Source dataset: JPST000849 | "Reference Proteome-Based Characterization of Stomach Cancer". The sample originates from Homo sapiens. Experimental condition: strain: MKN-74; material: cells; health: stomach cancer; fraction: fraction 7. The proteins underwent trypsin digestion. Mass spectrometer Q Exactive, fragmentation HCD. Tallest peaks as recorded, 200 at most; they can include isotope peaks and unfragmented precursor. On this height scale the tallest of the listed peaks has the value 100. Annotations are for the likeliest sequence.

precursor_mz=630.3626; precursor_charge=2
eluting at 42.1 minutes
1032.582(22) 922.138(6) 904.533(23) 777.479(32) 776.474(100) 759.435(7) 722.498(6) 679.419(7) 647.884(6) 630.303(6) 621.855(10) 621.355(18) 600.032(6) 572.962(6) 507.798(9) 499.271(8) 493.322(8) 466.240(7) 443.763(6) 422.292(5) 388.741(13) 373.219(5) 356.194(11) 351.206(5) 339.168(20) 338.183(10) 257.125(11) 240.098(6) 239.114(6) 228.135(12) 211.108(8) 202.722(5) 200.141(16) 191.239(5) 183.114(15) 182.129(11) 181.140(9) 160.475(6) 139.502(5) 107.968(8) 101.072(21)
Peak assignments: 181.140 = y1, 493.322 = y4, 679.419 = y6, 776.474 = y7, 388.741 = y7^2+, 904.533 = y8, 228.135 = b2, 356.194 = b3, 443.763 = y8-H2O^2+, 507.798 = y9-H2O^2+, 211.108 = b2-NH3, 338.183 = b3-H2O, 339.168 = b3-NH3, 466.240 = b4-H2O, 101.072 = a1, 200.141 = a2, 621.355 = parent-H2O^2+, 257.125 = internal-QQ, 621.855 = parent-H2O^2+ 13C, 777.479 = y7 13C
Ranked matches: {"QVQQPSVAQLR(+6.02)": 0.99}
Chemical formula: C47[13C]6H92N18O17; Calculated mass: 1258.7089 Da; Bonds covered: 6 of 10; Source protein: Pre-mRNA-splicing regulator WTAP (WTAP, Q15007); Species: Homo sapiens; Measured neutral mass: 1258.711 Da